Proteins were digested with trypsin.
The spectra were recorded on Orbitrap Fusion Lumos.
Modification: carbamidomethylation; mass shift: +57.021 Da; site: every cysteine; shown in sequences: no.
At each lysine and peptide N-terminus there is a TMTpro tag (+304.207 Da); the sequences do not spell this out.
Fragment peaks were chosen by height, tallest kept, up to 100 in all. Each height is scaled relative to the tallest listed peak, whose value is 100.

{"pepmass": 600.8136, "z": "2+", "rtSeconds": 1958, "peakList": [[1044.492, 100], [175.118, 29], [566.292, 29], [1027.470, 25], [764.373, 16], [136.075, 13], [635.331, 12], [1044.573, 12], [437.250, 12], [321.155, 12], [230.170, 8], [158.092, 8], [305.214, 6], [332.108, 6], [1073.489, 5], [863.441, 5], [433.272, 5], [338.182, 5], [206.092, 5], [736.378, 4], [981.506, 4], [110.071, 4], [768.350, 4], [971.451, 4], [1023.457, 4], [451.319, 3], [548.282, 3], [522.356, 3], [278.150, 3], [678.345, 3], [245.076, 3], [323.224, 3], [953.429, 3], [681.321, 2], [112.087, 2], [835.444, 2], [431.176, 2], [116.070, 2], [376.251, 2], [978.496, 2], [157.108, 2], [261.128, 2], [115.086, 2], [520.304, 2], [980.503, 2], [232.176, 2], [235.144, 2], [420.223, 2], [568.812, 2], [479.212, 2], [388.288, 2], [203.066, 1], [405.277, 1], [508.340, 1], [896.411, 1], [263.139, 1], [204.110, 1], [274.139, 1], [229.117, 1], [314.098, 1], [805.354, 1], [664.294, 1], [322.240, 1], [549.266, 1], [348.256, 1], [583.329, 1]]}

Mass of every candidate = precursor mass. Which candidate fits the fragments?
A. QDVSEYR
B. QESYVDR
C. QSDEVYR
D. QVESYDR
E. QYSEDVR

C. b and y ions matched: 5 for A, 3 for B, 11 for C, 3 for D and 3 for E.

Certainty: 99%
Annotated peaks: 175.118 (y1) | 338.182 (y2) | 437.250 (y3) | 566.292 (y4) | 681.321 (y5) | 768.350 (y6) | 433.272 (b1) | 520.304 (b2) | 635.331 (b3) | 764.373 (b4) | 863.441 (b5) | 157.108 (y1-H2O) | 158.092 (y1-NH3) | 321.155 (y2-NH3) | 420.223 (y3-NH3) | 548.282 (y4-H2O) | 549.266 (y4-NH3) | 664.294 (y5-NH3) | 405.277 (a1) | 736.378 (a4) | 835.444 (a5) | 314.098 (int. SDE-H2O) | 332.108 (int. SDE) | 431.176 (int. SDEV) | 112.087 (R-NH3 immonium) | 136.075 (Y immonium) | 305.214 (tag ion)